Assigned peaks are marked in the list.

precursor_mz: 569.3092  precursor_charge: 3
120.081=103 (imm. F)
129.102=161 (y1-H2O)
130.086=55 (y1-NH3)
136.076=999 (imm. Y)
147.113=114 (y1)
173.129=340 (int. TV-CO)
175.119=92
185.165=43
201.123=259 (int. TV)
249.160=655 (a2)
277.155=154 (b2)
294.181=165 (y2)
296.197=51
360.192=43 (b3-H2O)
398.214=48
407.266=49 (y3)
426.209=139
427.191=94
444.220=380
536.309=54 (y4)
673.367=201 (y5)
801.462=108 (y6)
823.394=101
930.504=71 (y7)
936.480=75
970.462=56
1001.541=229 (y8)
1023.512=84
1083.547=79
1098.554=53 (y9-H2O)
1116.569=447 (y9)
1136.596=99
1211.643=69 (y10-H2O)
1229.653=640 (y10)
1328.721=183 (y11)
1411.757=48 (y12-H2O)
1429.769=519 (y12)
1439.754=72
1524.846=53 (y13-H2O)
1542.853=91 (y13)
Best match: YLTVIDAEKHEIFK
Assignment confidence: secure, 99%
Modifications: none
Elemental formula: C80H124N18O23
Explained intensity: 81%
Backbone bonds with an ion: 13 of 13
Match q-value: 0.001
Termini: one end was not made by the enzyme
Residues whose order the peaks leave open: none

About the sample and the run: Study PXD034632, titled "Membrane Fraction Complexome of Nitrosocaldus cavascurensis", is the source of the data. Source species: Candidatus Nitrosocaldus cavascurensis. Sample details: material: cell membrane fraction; medium: freshwater medium with 1 mM ammonium chloride and 1 mM pyruvate; setting: bioreactor batch culture at 68 °C, pH 7.0; extract: n-dodecyl-beta-D-maltoside solubilized membrane proteins, blue-native PAGE gel bands. The proteins had been digested by trypsin. What were the spectra measured on? Q Exactive HF. The peak lists were processed by MaxQuant, which moves fragments of known charge to their 1+ m/z.